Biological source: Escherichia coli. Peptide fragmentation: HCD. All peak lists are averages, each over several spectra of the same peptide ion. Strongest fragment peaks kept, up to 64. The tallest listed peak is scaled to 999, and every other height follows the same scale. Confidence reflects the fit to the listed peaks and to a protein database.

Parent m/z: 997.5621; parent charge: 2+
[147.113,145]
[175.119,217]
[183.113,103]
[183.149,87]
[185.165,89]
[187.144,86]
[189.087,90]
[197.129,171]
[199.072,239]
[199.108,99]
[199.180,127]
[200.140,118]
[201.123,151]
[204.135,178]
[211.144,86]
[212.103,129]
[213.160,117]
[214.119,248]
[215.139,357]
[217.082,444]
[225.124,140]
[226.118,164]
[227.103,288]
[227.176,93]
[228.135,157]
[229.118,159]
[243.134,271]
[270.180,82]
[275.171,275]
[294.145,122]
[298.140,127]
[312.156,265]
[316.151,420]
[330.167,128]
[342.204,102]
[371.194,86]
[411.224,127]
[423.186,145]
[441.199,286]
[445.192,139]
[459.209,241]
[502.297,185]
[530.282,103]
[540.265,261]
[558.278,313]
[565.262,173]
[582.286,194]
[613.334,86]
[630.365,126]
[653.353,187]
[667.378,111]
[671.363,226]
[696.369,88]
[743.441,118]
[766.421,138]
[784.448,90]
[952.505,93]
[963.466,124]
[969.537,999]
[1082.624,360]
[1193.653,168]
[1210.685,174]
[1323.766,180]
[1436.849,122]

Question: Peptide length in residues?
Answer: Residues: 18.

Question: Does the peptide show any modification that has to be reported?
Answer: No modifications to list.

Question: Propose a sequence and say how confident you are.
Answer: EISEVLLQLPELQNIAGK (confidence 99%)

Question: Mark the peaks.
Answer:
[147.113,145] [y1]
[175.119,217] [?]
[183.113,103] [IS-H2O internal]
[183.149,87] [LP-CO internal]
[185.165,89] [VL-CO internal]
[187.144,86] [?]
[189.087,90] [SE-CO internal]
[197.129,171] [?]
[199.072,239] [SE-H2O internal]
[199.108,99] [PE-CO internal]
[199.180,127] [LL-CO internal]
[200.140,118] [NI-CO internal]
[201.123,151] [IS internal]
[204.135,178] [y2]
[211.144,86] [LP internal]
[212.103,129] [?]
[213.160,117] [VL internal]
[214.119,248] [?]
[215.139,357] [a2]
[217.082,444] [SE internal]
[225.124,140] [b2-H2O]
[226.118,164] [?]
[227.103,288] [PE internal]
[227.176,93] [LL internal]
[228.135,157] [NI internal]
[229.118,159] [EV internal]
[243.134,271] [b2]
[270.180,82] [?]
[275.171,275] [y3]
[294.145,122] [?]
[298.140,127] [SEV-H2O internal]
[312.156,265] [b3-H2O]
[316.151,420] [SEV internal]
[330.167,128] [b3]
[342.204,102] [EVL internal]
[371.194,86] [ELQ internal]
[411.224,127] [?]
[423.186,145] [?]
[441.199,286] [b4-H2O]
[445.192,139] [?]
[459.209,241] [b4]
[502.297,185] [y5]
[530.282,103] [a5]
[540.265,261] [b5-H2O]
[558.278,313] [b5]
[565.262,173] [?]
[582.286,194] [PELQN internal]
[613.334,86] [y6-NH3]
[630.365,126] [?]
[653.353,187] [b6-H2O]
[667.378,111] [?]
[671.363,226] [b6]
[696.369,88] [?]
[743.441,118] [y7]
[766.421,138] [?]
[784.448,90] [b7]
[952.505,93] [y9-NH3]
[963.466,124] [?]
[969.537,999] [y9]
[1082.624,360] [y10]
[1193.653,168] [y11-NH3]
[1210.685,174] [y11]
[1323.766,180] [y12]
[1436.849,122] [y13]